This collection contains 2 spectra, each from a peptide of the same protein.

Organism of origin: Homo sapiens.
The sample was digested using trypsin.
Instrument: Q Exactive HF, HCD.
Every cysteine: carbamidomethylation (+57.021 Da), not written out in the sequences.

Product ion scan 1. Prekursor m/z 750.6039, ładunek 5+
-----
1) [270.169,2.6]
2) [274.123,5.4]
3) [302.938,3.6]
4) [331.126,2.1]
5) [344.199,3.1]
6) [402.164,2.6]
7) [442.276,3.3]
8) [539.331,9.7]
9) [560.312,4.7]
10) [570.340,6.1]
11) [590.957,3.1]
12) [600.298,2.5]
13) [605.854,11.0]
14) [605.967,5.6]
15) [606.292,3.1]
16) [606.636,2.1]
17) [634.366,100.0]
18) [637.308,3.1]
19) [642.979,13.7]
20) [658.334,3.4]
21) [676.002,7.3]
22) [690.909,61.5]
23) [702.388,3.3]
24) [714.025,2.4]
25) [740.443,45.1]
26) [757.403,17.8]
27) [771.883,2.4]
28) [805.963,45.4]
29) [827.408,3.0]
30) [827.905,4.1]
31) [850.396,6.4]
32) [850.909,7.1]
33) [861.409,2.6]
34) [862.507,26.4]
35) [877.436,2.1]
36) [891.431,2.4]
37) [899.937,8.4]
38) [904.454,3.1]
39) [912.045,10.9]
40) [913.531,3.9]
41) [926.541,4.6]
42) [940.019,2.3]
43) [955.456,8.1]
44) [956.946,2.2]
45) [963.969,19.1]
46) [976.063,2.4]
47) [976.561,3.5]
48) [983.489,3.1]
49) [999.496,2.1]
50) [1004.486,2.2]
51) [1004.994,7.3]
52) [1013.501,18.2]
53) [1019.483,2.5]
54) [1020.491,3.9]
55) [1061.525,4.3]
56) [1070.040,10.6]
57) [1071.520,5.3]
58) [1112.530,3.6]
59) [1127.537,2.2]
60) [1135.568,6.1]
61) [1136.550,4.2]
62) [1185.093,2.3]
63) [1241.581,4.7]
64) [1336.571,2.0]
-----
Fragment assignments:
560.312,y5
926.541,y9
570.340,y11 2+
605.854,y12 2+
634.366,y13 2+
690.909,y14 2+
740.443,y15 2+
805.963,y16 2+
862.507,y17 2+
912.045,y18 2+
976.063,y19 2+
274.123,b2
658.334,b5
757.403,b6
983.489,b8
1112.530,b9
1241.581,b10
850.396,b14 2+
899.937,b15 2+
600.298,b15 3+
963.969,b16 2+
642.979,b16 3+
1013.501,b17 2+
676.002,b17 3+
1070.040,b18 2+
1135.568,b19 2+
1185.093,b20 2+
891.431,b15-NH3 2+
955.456,b16-NH3 2+
1004.486,b17-H2O 2+
1004.994,b17-NH3 2+
1061.525,b18-NH3 2+
331.126,int DTN
344.199,int VLM
976.561,y19 2+ iso1
Candidates, best first:
- CLLDRVPEEEKDTNVQVLMVLGAGRGPLVNASLR, 0.99

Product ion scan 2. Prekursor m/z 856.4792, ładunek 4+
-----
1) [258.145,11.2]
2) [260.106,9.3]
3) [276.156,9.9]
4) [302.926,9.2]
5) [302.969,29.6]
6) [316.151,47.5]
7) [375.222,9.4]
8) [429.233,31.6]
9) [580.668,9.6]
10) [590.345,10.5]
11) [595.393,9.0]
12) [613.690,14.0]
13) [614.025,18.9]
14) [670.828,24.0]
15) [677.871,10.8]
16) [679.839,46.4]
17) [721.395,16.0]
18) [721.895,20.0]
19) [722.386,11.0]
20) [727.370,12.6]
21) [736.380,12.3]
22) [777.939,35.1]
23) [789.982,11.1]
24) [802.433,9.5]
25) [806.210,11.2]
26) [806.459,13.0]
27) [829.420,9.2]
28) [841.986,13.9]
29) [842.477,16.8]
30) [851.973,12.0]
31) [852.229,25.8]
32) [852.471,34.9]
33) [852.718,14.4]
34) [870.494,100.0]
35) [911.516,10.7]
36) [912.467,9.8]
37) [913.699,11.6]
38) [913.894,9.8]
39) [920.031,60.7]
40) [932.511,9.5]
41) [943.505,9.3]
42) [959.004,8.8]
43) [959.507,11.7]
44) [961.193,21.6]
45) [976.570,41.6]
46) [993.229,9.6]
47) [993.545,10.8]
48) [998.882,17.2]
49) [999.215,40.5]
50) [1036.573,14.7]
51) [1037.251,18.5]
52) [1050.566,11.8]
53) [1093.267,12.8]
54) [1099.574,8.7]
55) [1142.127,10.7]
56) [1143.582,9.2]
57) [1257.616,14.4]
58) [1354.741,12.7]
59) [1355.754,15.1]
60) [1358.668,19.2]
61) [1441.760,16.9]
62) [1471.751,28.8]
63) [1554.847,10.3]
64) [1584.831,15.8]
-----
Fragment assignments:
276.156,y2
375.222,y3
590.345,y5
802.433,y7
1354.741,y11
677.871,y11 2+
1441.760,y12
721.395,y12 2+
1554.847,y13
777.939,y13 2+
841.986,y14 2+
870.494,y15 2+
580.668,y15 3+
920.031,y16 2+
613.690,y16 3+
976.570,y17 2+
961.193,y25 3+
998.882,y26 3+
1036.573,y27 3+
316.151,b3
429.233,b4
842.477,b8
1143.582,b10
1257.616,b11
1358.668,b12
679.839,b12 2+
1471.751,b13
736.380,b13 2+
1584.831,b14
258.145,y2-H2O
911.516,y16-NH3 2+
670.828,b12-H2O 2+
727.370,b13-H2O 2+
851.973,precursor-H2O 4+
852.229,precursor-NH3 4+
614.025,y16 3+ iso1
721.895,y12 2+ iso1
999.215,y26 3+ iso1
1355.754,y11 iso1
Candidates, best first:
- SDLLLSGRDWNTLIVGKLSPWIRPDSKVEK, 0.99

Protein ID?
Protein arginine N-methyltransferase 5 (PRMT5, O14744).

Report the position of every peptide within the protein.
SDLLLSGRDWNTLIVGKLSPWIRPDSKVEK (69-98), CLLDRVPEEEKDTNVQVLMVLGAGRGPLVNASLR (344-377).

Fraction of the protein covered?
Sequence coverage: 64/637 residues, 10%.